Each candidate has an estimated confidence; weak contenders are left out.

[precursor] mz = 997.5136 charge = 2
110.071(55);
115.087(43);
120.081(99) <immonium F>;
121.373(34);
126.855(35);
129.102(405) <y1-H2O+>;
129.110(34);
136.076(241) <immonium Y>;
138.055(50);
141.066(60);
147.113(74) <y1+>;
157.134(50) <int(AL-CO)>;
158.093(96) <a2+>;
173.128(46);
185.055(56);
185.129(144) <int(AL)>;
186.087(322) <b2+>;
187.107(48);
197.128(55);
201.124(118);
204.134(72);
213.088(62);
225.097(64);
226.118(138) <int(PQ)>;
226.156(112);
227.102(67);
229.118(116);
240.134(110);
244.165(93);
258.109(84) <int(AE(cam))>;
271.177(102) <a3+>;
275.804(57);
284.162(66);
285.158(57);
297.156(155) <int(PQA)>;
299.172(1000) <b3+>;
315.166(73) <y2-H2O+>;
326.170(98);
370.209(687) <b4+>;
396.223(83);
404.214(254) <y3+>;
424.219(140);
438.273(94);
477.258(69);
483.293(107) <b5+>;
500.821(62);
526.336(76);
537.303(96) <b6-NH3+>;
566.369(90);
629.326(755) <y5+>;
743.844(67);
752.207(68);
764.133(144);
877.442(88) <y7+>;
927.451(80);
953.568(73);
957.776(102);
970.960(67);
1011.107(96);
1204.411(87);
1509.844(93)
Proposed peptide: NALAIAVATEYTFPQAE(cam)K (doubtful, 35%); other (leaning, 65%)

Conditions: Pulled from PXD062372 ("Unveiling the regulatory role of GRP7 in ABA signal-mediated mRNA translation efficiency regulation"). This one is from Arabidopsis thaliana. Sample details: material: seedlings, 3 days old; strain: Col-0; genotype: pACTIN2::FLAG-eL18y transgenic; extract: anti-FLAG immunoprecipitate; method: in-gel digest, nanoLC-MS/MS Q Exactive. The protein sample was treated with trypsin for digestion. Fragmented by HCD.